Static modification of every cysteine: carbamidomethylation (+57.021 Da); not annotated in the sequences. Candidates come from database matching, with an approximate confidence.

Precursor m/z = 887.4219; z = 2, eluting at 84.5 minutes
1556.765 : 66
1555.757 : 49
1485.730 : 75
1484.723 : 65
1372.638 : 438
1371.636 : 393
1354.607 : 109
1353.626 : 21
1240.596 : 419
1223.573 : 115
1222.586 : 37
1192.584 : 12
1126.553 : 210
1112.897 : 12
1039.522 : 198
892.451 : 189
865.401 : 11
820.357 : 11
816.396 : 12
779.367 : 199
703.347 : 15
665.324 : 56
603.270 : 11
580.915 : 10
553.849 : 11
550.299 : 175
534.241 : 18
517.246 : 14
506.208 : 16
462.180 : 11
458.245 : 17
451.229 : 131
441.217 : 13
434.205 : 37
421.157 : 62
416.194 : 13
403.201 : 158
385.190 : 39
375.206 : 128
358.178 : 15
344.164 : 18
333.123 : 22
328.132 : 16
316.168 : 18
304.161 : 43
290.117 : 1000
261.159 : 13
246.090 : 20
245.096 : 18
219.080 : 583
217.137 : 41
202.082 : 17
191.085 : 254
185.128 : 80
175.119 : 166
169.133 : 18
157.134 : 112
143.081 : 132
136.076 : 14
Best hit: AMSIMNSFVNDLFER
Confidence in the match: high
Mods: none
Theoretical neutral mass: 1772.8226 Da
Intensity explained: 79%
Source protein: Histone H2B (H2BK1, A0A452EEQ3)
Protein's organism: Capra hircus
Observed mass: 1772.829 Da
Assignments:
ion	m/z
y1	175.119
y2	304.161
y3	451.229
y7	892.451
y8	1039.522
y9	1126.553
y10	1240.596
y11	1371.636
y12	1484.723
b3	290.117
b4	403.201
b5	534.241
y3-NH3	434.205
y10-H2O	1222.586
y10-NH3	1223.573
y11-H2O	1353.626
y11-NH3	1354.607
b4-H2O	385.190
a4	375.206
int(MS-CO)	191.085
int(NS)	202.082
int(MS)	219.080
int(MN)	246.090
int(LF)	261.159
int(MNS)	333.123
y11 isotope	1372.638
y12 isotope	1485.730

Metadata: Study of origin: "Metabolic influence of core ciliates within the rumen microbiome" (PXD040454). Sample species: Capra hircus. The protein sample was treated with trypsin for digestion. The mass spectrometer used for acquisition was Q Exactive HF.